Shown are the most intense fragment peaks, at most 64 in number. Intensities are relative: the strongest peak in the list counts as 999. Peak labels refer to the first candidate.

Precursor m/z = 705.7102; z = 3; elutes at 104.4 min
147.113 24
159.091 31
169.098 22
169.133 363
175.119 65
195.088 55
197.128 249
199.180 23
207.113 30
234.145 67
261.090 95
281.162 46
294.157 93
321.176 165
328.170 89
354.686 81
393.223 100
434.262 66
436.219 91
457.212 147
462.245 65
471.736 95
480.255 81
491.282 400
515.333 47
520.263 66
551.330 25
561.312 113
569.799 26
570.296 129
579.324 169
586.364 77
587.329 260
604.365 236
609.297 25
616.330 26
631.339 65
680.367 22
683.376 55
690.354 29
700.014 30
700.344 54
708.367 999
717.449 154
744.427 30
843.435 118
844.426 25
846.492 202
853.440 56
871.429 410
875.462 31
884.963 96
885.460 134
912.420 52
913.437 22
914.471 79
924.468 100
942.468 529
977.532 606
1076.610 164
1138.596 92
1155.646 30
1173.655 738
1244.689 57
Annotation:
147.113  y1 +K
234.145  y2 +S
321.176  y3 +S
434.262  y4 +L
491.282  y5 +G
604.365  y6 +L
717.449  y7 +L
846.492  y8 +E
977.532  y9 +M
1076.610  y10 +V
1173.655  y11 +P
587.329  y11²⁺
1244.689  y12 +A
195.088  b2 +HG
294.157  b3 +V
393.223  b4 +V
480.255  b5 +S
579.324  b6 +V
708.367  b7 +E
354.686  b7²⁺
871.429  b8 +Y
436.219  b8²⁺
942.468  b9 +A
471.736  b9²⁺
520.263  b10²⁺ +P
1138.596  b11 +V
569.799  b11²⁺
1155.646  y11-H2O
853.440  y16-NH3²⁺
462.245  b5-H2O
561.312  b6-H2O
281.162  b6-H2O²⁺
690.354  b7-H2O
551.330  a6
680.367  a7
843.435  a8
914.471  a9
169.098  int AP
169.133  int PV-CO
197.128  int PV
261.090  int ME
328.170  int PVM
457.212  int PVME
570.296  int PVMEL
683.376  int PVMELL
Top hit: HGVVSVEYAPVMELLGLSSK - 0.99
Mods: none
Elemental formula: C95H155N23O29S
Precursor mass error: +0.3 ppm
Explained intensity: 89%
Bond coverage: 18 of 19
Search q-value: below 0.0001
Organism: Paracoccus denitrificans

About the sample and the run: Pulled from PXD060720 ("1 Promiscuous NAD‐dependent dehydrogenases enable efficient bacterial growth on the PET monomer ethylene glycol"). This sample is of Paracoccus denitrificans SD1 origin. The sample: material: cells. Proteins were digested with trypsin. Spectra were recorded on Orbitrap Exploris 480 using HCD fragmentation.